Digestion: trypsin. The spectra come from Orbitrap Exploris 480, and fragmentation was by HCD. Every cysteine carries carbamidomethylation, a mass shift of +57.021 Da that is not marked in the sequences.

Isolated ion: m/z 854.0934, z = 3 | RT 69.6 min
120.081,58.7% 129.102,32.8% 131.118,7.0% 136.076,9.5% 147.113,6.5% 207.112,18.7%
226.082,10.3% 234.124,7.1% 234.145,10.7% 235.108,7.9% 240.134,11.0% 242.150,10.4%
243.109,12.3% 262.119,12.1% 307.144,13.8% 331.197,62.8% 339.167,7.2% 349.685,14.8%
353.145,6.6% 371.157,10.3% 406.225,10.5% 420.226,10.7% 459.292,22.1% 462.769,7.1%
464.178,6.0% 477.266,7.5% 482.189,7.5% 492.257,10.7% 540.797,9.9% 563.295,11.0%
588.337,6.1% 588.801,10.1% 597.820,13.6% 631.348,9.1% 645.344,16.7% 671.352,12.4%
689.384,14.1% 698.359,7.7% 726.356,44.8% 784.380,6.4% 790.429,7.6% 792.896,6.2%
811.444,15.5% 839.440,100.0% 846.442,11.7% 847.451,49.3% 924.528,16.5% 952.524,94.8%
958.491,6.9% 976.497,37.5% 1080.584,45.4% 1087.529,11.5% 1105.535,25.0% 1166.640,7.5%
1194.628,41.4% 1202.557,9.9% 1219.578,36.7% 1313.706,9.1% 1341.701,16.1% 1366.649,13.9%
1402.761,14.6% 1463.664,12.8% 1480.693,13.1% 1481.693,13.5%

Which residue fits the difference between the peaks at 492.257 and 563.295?
The residue matching the gap of 71.038 is alanine (A), residue mass 71.037.

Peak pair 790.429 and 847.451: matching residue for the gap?
A residue mass of 57.021, that of glycine (G), matches the observed gap of 57.022.

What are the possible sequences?
SFTRAYLLQNFNEEGTTEKPSK
Est. probability: 99%
Also possible: none

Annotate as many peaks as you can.
F immonium: 120.081
y1-H2O: 129.102
Y immonium: 136.076
y1: 147.113
a2: 207.112
int NF-CO: 234.124
y2: 234.145
b2: 235.108
int LQ: 242.150
int QN: 243.109
int NF: 262.119
y3: 331.197
b7++: 420.226
y4: 459.292
b4: 492.257
b9++: 540.797
b5: 563.295
y5: 588.337
b10++: 597.820
b11++: 671.352
y6: 689.384
a6: 698.359
b6: 726.356
b13-NH3++: 784.380
y7: 790.429
b13++: 792.896
a7: 811.444
b7: 839.440
y8: 847.451
a8: 924.528
b8: 952.524
y9-H2O: 958.491
y9: 976.497
b9: 1080.584
y10-H2O: 1087.529
y10: 1105.535
a10: 1166.640
b10: 1194.628
y11-NH3: 1202.557
y11: 1219.578
a11: 1313.706
b11: 1341.701
y12: 1366.649
y13-NH3: 1463.664
y13: 1480.693
y13 isotope: 1481.693

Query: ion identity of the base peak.
m/z 839.440 is assigned as b7, that is, the first 7 residues (SFTRAYL), charge 1+.